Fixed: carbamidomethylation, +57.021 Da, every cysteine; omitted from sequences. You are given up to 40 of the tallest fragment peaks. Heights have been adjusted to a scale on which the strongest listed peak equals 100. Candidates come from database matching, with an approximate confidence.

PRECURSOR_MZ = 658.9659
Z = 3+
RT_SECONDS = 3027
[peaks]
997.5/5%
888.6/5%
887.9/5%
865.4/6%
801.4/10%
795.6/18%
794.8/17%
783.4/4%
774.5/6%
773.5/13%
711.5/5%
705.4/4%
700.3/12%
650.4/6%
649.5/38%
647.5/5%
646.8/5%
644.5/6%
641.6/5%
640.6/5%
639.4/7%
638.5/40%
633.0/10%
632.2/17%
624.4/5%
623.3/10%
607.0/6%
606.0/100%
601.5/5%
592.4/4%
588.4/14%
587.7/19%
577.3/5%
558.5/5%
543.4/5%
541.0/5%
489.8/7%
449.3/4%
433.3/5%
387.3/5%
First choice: AEWPSETPVLCQQCGGR (0.99)
Molecular formula: C82H127N25O28S2; Calculated mass: 1973.8724 Da; Matched intensity: 34%; Bonds covered: 9 of 16; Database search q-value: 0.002; From protein: (E3-independent) E2 ubiquitin-conjugating enzyme UBE2O (Ube2o, Q6ZPJ3); Taxon: Mus musculus; Precursor neutral mass: 1973.876 Da; Order not shown by the fragments: A1-E2, P4-E6, P8-V9, C14-R17
Fragment assignments:
387.3 → b3
449.3 → y4
489.8 → y8(2+)
577.3 → y5
587.7 → y10(2+)
638.5 → y11(2+)
700.3 → b6
705.4 → y6
773.5 → a7
783.4 → b7-H2O
794.8 → y14(2+)
801.4 → b7
865.4 → y7
887.9 → y15(2+)
997.5 → b9

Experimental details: Derived from Mus musculus. Sample conditions: run type: fraction series; material: brain; extract: whole proteome, in-gel tryptic digest; fraction: 3. The sample was digested using trypsin. MS instrument: LTQ Orbitrap | fragmentation: CID. Expect fragment mass errors of up to 0.5 m/z.